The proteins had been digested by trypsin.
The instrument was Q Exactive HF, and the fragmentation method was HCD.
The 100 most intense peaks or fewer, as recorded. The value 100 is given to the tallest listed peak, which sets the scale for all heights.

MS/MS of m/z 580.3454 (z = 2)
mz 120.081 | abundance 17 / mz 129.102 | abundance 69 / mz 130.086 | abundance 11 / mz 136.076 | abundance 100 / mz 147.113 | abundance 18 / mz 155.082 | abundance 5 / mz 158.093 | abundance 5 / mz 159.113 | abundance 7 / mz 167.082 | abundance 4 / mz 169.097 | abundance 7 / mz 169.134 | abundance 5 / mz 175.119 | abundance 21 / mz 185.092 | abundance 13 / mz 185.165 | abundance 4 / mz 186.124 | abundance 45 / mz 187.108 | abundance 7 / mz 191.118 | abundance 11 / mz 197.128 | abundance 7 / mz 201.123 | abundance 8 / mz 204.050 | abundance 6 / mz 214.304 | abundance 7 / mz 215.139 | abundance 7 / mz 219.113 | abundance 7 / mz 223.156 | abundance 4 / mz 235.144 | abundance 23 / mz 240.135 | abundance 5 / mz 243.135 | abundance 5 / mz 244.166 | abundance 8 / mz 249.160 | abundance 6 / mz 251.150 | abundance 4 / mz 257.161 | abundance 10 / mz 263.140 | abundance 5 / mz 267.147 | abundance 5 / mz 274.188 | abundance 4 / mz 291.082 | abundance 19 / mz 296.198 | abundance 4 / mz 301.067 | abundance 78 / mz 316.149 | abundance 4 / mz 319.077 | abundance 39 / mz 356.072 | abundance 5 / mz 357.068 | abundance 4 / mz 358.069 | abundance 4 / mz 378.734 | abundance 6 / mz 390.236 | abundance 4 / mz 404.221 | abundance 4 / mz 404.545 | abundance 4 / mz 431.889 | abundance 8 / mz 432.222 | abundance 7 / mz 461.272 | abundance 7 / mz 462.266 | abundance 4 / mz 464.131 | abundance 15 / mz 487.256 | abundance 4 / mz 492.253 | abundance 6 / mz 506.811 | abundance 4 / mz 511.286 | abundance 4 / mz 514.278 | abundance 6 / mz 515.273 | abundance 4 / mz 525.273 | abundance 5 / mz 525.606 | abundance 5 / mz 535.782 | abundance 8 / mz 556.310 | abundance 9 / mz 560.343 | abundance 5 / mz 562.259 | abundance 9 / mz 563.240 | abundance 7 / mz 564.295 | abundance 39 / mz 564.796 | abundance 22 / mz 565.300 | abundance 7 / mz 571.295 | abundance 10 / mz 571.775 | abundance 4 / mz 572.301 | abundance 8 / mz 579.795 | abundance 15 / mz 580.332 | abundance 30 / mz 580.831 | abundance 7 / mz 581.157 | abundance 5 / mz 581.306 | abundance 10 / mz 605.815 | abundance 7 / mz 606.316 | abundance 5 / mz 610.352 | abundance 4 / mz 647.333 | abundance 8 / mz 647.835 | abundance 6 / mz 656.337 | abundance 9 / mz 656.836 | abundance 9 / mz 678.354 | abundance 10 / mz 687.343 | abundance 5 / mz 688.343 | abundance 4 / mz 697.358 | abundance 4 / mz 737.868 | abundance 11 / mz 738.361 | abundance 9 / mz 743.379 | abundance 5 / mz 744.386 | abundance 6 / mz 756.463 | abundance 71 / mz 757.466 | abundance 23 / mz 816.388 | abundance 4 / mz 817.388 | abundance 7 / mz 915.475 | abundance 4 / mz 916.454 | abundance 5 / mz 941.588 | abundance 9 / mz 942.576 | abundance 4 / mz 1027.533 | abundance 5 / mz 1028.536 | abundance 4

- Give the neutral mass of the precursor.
  Neutral mass = 2 × (m/z − 1.00728) = 1158.676 Da.

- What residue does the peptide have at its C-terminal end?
  It is lysine (K).

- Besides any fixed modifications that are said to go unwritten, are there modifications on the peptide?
  No modification to report.

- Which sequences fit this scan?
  {"FAGKPVVASGVK": "99%"}

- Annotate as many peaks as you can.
  756.463 [y(8)+]; 129.102 [y(1)-H2O+]; 757.466 [y(8)+ isotope]; 147.113 [y(1)+]; 120.081 [imm F]; 130.086 [y(1)-NH3+]; 191.118 [a(2)+]; 941.588 [y(10)+]; 219.113 [b(2)+]; 461.272 [y(5)+]; 378.734 [y(8)++]; 560.343 [y(6)+]; 506.811 [y(11)++]; 390.236 [y(4)+]

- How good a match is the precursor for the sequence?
  Referenced to the computed m/z of 580.3453, the error is +0.1 ppm.

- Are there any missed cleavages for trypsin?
  None were missed.